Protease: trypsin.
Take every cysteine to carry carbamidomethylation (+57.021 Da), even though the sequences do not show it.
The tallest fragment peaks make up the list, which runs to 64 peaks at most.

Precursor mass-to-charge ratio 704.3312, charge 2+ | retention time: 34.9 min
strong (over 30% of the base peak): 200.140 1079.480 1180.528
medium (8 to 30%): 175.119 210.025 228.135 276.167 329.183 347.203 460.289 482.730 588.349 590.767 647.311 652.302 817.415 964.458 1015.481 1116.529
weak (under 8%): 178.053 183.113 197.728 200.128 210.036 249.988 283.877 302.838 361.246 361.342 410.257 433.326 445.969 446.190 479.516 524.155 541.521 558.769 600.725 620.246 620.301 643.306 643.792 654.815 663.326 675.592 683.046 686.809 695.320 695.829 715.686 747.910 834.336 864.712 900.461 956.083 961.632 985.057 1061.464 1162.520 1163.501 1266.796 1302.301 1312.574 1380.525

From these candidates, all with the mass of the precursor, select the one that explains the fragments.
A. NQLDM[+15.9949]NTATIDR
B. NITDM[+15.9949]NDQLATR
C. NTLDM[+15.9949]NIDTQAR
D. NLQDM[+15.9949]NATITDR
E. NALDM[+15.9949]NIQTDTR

B, NITDM[+15.9949]NDQLATR.

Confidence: almost certain
Labelled peaks: y1 at 175.119, a2 at 200.140, b2 at 228.135, y2 at 276.167, b3 at 329.183, y3 at 347.203, y4 at 460.289, y8 2+ at 482.730, y10-CH4SO 2+ at 558.769, y5 at 588.349, y10 2+ at 590.767, y11 2+ at 647.311, prec-H2O 2+ at 695.320, y7 at 817.415, y8-CH4SO at 900.461, y8 at 964.458, y9-CH4SO at 1015.481, b9 at 1061.464, y9 at 1079.480, y10-CH4SO at 1116.529, y10-H2O at 1162.520, y10-NH3 at 1163.501, y10 at 1180.528